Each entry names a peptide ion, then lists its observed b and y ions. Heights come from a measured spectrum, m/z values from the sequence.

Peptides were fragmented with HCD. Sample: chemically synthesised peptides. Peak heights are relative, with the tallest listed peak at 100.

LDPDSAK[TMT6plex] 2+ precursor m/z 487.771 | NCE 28
<peaks>
229.118 / 3 "b2"
373.716 / 100 "y5^2"
376.276 / 7 "y1"
431.229 / 5 "y6^2"
447.313 / 5 "y2"
534.345 / 12 "y3"
649.372 / 6 "y4"
746.425 / 6 "y5"
</peaks>

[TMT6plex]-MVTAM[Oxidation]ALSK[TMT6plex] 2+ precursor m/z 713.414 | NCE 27
<peaks>
361.211 / 95 "b1"
376.276 / 64 "y1"
460.279 / 100 "b2"
463.308 / 69 "y2"
561.327 / 41 "b3"
576.392 / 35 "y3"
632.364 / 43 "b4"
647.429 / 35 "y4"
779.399 / 20 "b5"
794.464 / 20 "y5"
850.436 / 22 "b6"
865.501 / 24 "y6"
963.520 / 21 "b7"
966.549 / 46 "y7"
1050.552 / 13 "b8"
1065.618 / 20 "y8"
</peaks>

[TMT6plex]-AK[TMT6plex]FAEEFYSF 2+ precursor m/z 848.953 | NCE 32
<peaks>
166.086 / 3 "y1"
253.118 / 9 "y2"
301.207 / 2 "b1"
416.182 / 2 "y3"
503.310 / 15 "b5^2"
567.832 / 77 "b6^2"
641.366 / 100 "b7^2"
658.465 / 3 "b2"
722.897 / 60 "b8^2"
766.414 / 33 "b9^2"
805.534 / 2 "b3"
876.571 / 3 "b4"
1005.613 / 5 "b5"
1134.656 / 11 "b6"
1281.724 / 9 "b7"
1396.699 / 1 "y9"
1444.788 / 3 "b8"
</peaks>

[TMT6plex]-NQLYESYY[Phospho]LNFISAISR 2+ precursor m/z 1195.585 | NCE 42
<peaks>
175.119 / 35 "y1"
262.151 / 18 "y2"
344.213 / 82 "b1"
375.235 / 5 "y3"
446.272 / 11 "y4"
472.272 / 100 "b2"
533.304 / 21 "y5"
585.356 / 57 "b3"
646.388 / 9 "y6"
748.419 / 29 "b4"
793.457 / 7 "y7"
877.462 / 27 "b5"
907.500 / 8 "y8"
964.494 / 16 "b6"
1020.584 / 5 "y9"
1127.557 / 9 "b7"
1370.587 / 6 "b8"
</peaks>

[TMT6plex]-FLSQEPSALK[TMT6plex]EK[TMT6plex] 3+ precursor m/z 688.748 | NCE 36
<peaks>
376.276 / 44 "y1"
377.239 / 53 "b1"
431.792 / 11 "y3^2"
488.334 / 10 "y4^2"
490.323 / 41 "b2"
505.318 / 22 "y2"
523.852 / 11 "y5^2"
577.355 / 21 "b3"
615.895 / 100 "y7^2"
680.416 / 17 "y8^2"
705.413 / 27 "b4"
744.445 / 7 "y9^2"
780.464 / 14 "b10^2"
787.961 / 33 "y10^2"
834.456 / 69 "b5"
844.503 / 34 "y11^2"
844.985 / 41 "b11^2"
862.576 / 17 "y3"
975.660 / 10 "y4"
1018.541 / 9 "b7"
1046.697 / 9 "y5"
1089.578 / 7 "b8"
1133.729 / 7 "y6"
1202.662 / 11 "b9"
1230.782 / 45 "y7"
1359.825 / 6 "y8"
</peaks>